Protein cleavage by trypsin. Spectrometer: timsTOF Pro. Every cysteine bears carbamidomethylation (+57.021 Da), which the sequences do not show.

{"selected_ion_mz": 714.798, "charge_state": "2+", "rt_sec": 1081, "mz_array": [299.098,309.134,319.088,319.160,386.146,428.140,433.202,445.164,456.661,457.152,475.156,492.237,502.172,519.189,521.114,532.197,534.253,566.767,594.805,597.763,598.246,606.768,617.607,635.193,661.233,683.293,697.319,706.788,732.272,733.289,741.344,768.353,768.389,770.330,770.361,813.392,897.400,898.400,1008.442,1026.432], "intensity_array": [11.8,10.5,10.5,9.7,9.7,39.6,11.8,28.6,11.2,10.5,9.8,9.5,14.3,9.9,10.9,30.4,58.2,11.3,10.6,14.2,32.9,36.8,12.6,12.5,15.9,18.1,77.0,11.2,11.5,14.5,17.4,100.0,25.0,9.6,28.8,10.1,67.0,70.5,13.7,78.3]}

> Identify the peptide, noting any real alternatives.
SEWEEAYTNSGR
Match probability: 99%

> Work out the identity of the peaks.
433.202 y(4), 445.164 internal EWE, 532.197 b(4), 534.253 y(5), 597.763 y(10)-H2O(2+), 598.246 y(10)-NH3(2+), 606.768 y(10)(2+), 661.233 b(5), 697.319 y(6), 732.272 b(6), 768.353 y(7), 897.400 y(8), 898.400 y(8) M+1, 1008.442 y(9)-H2O, 1026.432 y(9)

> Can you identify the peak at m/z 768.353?
At m/z 768.353 the ion is y(7), which denotes the last 7 residues (AYTNSGR), charge 1+.

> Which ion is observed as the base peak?
m/z 768.353, ion y(7), the last 7 residues (AYTNSGR), charge 1+.